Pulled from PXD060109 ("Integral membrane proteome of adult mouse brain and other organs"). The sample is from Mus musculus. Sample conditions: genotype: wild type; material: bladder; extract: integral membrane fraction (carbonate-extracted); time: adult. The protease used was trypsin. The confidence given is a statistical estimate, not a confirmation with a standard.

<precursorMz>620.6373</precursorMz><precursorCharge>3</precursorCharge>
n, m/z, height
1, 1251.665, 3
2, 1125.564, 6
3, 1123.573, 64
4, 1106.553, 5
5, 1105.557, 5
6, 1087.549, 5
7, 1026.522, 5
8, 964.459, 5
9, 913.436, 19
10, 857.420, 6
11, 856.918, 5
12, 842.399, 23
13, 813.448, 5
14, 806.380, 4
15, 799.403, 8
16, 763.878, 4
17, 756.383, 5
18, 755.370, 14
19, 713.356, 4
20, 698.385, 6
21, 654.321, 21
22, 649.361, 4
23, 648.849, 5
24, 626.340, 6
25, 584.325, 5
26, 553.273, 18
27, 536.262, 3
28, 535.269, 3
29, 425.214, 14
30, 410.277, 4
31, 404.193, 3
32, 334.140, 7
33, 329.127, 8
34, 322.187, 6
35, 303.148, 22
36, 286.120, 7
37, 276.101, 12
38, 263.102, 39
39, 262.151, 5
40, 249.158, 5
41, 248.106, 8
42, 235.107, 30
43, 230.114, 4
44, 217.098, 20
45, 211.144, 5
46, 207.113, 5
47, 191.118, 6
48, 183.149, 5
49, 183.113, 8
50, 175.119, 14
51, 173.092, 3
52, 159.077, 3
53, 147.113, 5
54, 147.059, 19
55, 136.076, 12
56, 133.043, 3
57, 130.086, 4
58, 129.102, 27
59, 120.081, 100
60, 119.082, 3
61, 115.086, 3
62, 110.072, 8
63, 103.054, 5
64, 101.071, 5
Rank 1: FDATC(pam)KPLASTTQYSR [0.90]
PTMs: propionamide on C5
Molecular formula: C80H126N22O27S
Calculated monoisotopic mass: 1858.8883 Da
Error: +0.9 ppm
Explained intensity: 71%
Cleavages seen: 15 of 15
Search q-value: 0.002
Protein match: Myoferlin (Myof, Q69ZN7)
Residues: 593-608
Organism: Mus musculus
Order taken from the database: none
Fragment annotation:
y1	175.119
y2	262.151
y3	425.214
y4	553.273
y5	654.321
y6	755.370
y7	842.399
y8	913.436
y9	1026.522
y10	1123.573
y11	1251.665
y11²⁺	626.340
y12²⁺	713.356
y13²⁺	763.878
y14²⁺	799.403
y15²⁺	856.918
b2	263.102
b3	334.140
y10-NH3	1106.553
a2	235.107
internal-AS	159.077
internal-AT	173.092
internal-PL-CO	183.149
internal-PL	211.144
internal-TQ	230.114
internal-TC(pam)-CO	248.106
internal-TC(pam)	276.101
internal-C(pam)K	303.148
internal-TC(pam)K	404.193
internal-KPLA	410.277
imm Q	101.071
imm F	120.081
imm Y	136.076
y15²⁺ M+1	857.420